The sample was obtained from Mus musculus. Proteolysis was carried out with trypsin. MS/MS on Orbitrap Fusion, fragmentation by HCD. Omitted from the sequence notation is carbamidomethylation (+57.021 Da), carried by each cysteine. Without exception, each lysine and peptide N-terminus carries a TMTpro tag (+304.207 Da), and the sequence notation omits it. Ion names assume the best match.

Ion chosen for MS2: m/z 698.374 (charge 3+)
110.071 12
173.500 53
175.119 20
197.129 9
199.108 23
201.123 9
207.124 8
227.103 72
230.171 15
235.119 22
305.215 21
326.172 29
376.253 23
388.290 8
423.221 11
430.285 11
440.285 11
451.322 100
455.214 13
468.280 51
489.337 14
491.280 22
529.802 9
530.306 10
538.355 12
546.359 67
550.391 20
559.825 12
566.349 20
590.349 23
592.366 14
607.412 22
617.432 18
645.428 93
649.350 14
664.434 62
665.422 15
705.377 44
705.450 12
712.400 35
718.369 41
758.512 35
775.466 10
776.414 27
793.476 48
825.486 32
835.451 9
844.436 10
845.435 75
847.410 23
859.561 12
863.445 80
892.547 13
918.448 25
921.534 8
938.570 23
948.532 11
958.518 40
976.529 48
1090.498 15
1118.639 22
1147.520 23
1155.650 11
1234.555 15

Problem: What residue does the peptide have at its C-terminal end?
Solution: R = arginine.

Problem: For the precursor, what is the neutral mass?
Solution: In daltons, 2092.100, from (m/z − 1.00728) × 3.

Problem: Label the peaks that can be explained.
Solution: 175.12 -> y1, 305.22 -> whole tag, 376.25 -> b1, 489.34 -> b2, 530.31 -> y5, 546.36 -> b3, 617.43 -> a4, 645.43 -> b4, 718.37 -> y7, 758.51 -> b5, 847.41 -> y8, 859.56 -> b6, 918.45 -> y9, 1090.50 -> y11, 1147.52 -> y12, 1234.56 -> y13

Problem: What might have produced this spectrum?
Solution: AIGVLTSGGDAQ(deam)GMNAAVR (very high, 99%)

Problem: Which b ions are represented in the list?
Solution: b1, b2, b3, b4, b5 and b6.